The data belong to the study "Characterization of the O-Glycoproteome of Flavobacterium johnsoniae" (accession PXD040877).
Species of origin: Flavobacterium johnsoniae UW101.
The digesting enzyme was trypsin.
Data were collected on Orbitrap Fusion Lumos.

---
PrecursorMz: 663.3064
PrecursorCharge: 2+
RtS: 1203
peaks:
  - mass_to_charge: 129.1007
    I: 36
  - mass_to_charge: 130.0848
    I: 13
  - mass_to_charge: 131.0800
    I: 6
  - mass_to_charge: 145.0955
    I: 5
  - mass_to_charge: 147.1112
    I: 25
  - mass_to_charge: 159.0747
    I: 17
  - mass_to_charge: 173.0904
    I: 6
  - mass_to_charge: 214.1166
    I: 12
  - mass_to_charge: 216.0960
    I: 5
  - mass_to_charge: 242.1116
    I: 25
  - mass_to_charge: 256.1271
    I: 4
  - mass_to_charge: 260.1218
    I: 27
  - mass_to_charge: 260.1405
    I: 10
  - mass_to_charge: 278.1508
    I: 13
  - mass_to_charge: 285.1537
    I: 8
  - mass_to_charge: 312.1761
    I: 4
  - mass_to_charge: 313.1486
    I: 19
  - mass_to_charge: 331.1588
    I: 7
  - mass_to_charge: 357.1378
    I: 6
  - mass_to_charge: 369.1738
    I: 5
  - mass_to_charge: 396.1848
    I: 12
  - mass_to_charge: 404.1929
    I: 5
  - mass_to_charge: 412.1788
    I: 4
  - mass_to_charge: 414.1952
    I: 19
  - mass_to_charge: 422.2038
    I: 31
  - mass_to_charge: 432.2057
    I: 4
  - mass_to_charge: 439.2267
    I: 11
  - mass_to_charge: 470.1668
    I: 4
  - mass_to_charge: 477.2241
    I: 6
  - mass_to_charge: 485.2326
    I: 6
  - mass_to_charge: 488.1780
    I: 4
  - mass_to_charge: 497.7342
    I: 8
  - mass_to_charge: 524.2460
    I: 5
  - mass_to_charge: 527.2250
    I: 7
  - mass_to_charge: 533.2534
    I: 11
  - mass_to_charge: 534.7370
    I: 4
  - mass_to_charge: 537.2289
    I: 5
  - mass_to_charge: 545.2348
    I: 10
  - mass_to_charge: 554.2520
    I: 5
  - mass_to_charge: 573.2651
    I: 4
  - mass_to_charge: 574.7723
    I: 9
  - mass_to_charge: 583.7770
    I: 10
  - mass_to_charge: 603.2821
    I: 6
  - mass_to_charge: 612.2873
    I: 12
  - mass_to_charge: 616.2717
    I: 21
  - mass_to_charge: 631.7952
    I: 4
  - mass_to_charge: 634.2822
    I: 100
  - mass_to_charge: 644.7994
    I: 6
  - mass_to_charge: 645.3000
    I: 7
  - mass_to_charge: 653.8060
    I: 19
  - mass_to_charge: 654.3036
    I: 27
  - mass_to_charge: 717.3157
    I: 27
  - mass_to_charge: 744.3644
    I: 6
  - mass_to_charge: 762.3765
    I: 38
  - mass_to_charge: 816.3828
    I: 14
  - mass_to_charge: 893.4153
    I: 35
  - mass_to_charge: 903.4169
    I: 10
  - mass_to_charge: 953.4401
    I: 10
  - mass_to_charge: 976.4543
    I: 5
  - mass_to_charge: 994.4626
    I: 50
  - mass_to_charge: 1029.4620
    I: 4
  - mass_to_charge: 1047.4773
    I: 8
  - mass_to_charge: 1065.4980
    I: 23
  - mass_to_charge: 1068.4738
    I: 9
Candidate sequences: {"EKDHVYDTYR": "fairly confident"}
Chemical formula: C58H84N16O20
Theoretical neutral mass: 1324.6048 Da
Matched intensity: 17%
Bond coverage: 6 of 9
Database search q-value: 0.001
Source protein: UDP-glycosyltransferase (Fjoh_0303, A5FN72)
Location: 83-92
Fragment matches: {"439.2267": "y3", "554.2520": "y4", "717.3157": "y5", "816.3828": "y6", "953.4401": "y7", "477.2241": "y7 2+", "1068.4738": "y8", "534.7370": "y8 2+", "422.2038": "y3-NH3", "537.2289": "y4-NH3", "654.3036": "precursor-H2O 2+"}
Probable second peptide in the scan: TGTATMKPDGSMK/2 at m/z 662.82, with y1 147.1112, b2 159.0747, b3 260.1218, y2 278.1508, b4 331.1588, b5 432.2057, y6 634.2822, y7 762.3765, y8 893.4153, b9 903.4169, y9 994.4626, y10 1065.4980